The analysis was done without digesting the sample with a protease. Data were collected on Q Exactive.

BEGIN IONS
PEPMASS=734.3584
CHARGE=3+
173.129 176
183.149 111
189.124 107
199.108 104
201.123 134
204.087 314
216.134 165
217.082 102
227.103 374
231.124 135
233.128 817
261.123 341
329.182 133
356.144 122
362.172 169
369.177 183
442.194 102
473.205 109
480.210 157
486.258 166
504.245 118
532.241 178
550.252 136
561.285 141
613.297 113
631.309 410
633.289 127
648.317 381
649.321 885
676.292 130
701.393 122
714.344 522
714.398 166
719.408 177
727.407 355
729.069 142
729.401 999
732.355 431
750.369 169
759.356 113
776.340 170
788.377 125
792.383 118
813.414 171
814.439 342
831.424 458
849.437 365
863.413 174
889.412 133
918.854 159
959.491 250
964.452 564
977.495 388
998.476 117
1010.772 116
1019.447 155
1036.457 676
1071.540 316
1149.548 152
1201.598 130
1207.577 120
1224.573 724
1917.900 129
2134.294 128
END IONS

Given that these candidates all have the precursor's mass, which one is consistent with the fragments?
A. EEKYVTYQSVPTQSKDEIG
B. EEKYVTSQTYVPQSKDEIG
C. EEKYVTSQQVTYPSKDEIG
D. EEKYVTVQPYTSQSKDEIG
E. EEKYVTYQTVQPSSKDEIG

D
Number of matched b and y ions: 6 for A, 6 for B, 6 for C, 11 for D and 6 for E.

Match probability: 99%
Identified fragments: y2 (189.124), y5 (561.285), y6 (648.317), y8 (863.413), y9 (964.452), y11 (1224.573), b4 (550.252), b5 (649.321), b6 (750.369), b7 (849.437), b8 (977.495), y7-NH3 (759.356), b3-H2O (369.177), b4-H2O (532.241), b5-H2O (631.309), b6-H2O (732.355), b7-H2O (831.424), b8-H2O (959.491), int. TVQ (329.182), int. PYT (362.172), int. YTSQ (480.210), int. KDEI (486.258)